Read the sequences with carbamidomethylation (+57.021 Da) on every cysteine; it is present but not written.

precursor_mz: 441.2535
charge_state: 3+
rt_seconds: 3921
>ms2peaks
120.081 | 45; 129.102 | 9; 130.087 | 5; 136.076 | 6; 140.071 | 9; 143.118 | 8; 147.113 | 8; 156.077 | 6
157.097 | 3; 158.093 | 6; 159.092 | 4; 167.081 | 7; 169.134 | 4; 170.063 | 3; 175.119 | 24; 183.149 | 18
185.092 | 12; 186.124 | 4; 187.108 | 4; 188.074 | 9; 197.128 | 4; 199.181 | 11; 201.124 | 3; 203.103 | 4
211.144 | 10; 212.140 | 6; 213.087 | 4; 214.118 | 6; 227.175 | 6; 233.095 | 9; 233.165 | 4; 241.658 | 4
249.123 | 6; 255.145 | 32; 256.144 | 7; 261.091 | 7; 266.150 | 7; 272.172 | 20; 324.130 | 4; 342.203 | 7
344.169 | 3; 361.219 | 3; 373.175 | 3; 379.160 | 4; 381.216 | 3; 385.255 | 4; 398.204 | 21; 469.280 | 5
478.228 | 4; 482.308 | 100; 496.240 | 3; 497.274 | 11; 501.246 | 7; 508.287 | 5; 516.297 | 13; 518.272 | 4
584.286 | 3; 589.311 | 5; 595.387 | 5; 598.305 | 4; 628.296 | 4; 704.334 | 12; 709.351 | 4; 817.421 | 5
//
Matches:
- ETPSVNVIPLPR (very strong, 99%)
Modified residues: none
Calculated monoisotopic mass: 1320.7402 Da
Error: -1.1 ppm
Explained intensity: 42%
Bonds covered: 6 of 11
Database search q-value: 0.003
Stretches of unproven order: E1-N6
Peaks accounted for: 158.093 -> y1-NH3; 175.119 -> y1; 203.103 -> a2; 213.087 -> b2-H2O; 241.658 -> y4 2+; 255.145 -> y2-NH3; 272.172 -> y2; 385.255 -> y3; 398.204 -> int PSVN; 482.308 -> y4; 496.240 -> b5-H2O; 497.274 -> int PSVNV; 595.387 -> y5; 628.296 -> b6; 709.351 -> b7-H2O

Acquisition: Origin (species): Mus musculus. Protease: trypsin. Instrument = Q Exactive; fragmentation = HCD.